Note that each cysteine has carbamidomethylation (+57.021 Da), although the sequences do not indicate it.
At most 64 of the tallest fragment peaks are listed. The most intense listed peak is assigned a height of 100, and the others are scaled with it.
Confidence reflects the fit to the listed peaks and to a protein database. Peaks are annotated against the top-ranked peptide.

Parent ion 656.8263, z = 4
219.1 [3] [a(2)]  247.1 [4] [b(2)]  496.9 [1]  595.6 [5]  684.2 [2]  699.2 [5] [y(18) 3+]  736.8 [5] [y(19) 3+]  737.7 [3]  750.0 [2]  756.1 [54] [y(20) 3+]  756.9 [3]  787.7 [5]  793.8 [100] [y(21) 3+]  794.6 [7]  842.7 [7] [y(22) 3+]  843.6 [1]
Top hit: VFIGINDLEKEGAFVYSDHSPMR - 0.90
Mods: none
Monoisotopic mass: 2623.2741 Da
Precursor mass error: +0.8 ppm
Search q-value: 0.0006

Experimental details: The sample was sourced from Homo sapiens. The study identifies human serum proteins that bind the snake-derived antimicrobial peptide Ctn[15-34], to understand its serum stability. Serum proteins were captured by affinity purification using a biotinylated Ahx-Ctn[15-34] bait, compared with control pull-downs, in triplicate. Proteolysis: trypsin. Mass spectrometer: LTQ Orbitrap Velos. Fragmentation method: CID. The fragment scans are low resolution (about ±0.5 m/z).